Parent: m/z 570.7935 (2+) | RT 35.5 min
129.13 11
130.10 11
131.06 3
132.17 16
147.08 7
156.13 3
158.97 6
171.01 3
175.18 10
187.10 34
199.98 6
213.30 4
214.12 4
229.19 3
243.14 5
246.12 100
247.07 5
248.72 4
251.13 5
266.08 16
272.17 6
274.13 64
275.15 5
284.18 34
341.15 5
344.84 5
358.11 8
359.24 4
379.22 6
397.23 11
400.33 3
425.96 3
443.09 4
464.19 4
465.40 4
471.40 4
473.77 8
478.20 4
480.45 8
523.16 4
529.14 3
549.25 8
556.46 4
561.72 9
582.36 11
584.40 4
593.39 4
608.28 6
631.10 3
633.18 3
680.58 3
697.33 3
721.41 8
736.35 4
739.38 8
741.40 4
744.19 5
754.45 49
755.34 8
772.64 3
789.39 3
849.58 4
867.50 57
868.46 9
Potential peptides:
* SWLGDNAIHK (prob. 99%)
Modifications: none
Error: +0.1 ppm
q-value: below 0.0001
Source protein: Succinyl-diaminopimelate desuccinylase (dapE, A0R2G4)
Protein positions: 185-194
Taxon: Mycolicibacterium smegmatis
Precursor neutral mass: 1139.572 Da
Order not fixed by the main ion series: S1-W2, N6-A7
Interpreted peaks: 147.08 (y1), 284.18 (y2), 397.23 (y3), 582.36 (y5), 697.33 (y6), 754.45 (y7), 867.50 (y8), 274.13 (b2), 129.13 (y1-H2O), 266.08 (y2-H2O), 379.22 (y3-H2O), 736.35 (y7-H2O), 246.12 (a2), 561.72 (prec-H2O^2+), 755.34 (y7 M+1), 868.46 (y8 M+1)

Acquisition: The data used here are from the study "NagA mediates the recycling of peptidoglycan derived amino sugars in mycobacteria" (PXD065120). The sample analysed here came from Mycolicibacterium smegmatis. Sample conditions: material: whole cells; medium: Middlebrook 7H9; time: mid-exponential phase (OD600 0.8); genotype: nagA deletion mutant. The protease here was trypsin. Which instrument? Orbitrap Fusion. Fragment tolerance: 0.5 m/z.